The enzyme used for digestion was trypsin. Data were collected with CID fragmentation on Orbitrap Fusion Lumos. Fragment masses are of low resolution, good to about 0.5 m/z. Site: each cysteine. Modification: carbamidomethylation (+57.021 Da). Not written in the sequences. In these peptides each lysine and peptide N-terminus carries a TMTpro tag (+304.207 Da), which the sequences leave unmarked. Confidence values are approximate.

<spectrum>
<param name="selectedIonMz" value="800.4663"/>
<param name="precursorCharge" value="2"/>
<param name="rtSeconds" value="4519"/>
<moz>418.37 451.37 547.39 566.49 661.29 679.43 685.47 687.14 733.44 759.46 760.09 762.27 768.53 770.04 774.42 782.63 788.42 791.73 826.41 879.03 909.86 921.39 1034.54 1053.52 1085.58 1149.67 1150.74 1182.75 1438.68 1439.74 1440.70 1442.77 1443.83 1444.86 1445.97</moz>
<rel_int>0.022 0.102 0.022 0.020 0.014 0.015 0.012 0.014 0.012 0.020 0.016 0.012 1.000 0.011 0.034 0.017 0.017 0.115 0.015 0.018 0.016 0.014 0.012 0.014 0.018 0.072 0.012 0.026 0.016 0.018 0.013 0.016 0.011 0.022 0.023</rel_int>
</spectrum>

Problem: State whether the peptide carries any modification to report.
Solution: Yes, the peptide carries oxidation on M5.

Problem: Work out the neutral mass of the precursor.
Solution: Applying (m/z − 1.00728) × 2 yields 1598.918 Da.

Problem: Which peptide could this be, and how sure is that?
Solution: LENLM[Oxidation]LDK [0.99]

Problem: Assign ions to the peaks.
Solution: 418.37 is b1; 451.37 is y1; 547.39 is b2; 566.49 is y2; 774.42 is b4; 791.73 is p-H2O(2+); 1149.67 is b7; 1150.74 is b7 isotope; 1182.75 is y7

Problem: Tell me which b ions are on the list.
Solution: b1, b2, b4 and b7.

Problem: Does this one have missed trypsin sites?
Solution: Count: 0.

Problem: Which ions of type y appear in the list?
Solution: y1, y2 and y7.